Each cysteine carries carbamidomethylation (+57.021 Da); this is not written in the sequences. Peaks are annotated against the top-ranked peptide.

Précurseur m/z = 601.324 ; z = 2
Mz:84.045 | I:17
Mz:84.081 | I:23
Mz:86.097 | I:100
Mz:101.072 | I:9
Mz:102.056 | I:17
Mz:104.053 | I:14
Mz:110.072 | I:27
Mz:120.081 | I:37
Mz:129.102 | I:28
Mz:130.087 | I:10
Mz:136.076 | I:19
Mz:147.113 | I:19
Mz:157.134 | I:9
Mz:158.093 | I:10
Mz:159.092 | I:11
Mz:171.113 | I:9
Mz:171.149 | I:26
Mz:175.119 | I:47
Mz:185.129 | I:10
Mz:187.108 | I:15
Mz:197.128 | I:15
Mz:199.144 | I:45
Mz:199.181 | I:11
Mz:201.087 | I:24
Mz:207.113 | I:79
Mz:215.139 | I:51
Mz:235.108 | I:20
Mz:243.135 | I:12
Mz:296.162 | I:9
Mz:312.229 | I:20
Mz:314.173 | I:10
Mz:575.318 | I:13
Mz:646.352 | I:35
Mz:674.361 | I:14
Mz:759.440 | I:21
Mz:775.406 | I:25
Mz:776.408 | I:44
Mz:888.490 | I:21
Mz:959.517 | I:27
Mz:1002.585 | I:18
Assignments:
ion	m/z
y1	175.119
y5	575.318
y6	646.352
y7	759.440
y8	888.490
y9	959.517
b2	243.135
b3	314.173
y1-NH3	158.093
b3-H2O	296.162
a1	102.056
a2	215.139
immonium E-H2O	84.045
immonium L/I	86.097
Plausible peptides:
1. EIAELATEVAR	firm
Modifications: none; Calculated mass: 1200.6350 Da; Matched intensity: 40%; Bonds covered: 6 of 10; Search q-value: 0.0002; From protein: Chromosome partition protein Smc (smc, Q1D2R5); Residues: 685-695; Precursor neutral mass: 1200.633 Da; Stretches of unproven order: E1-I2, T7-A10

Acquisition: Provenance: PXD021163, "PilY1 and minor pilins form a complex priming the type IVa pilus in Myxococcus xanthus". The sample is from Myxococcus xanthus DK 1622. Recorded for this sample: strain: DK1622 derivative. The peptides result from digestion with trypsin. Data were collected on Q Exactive.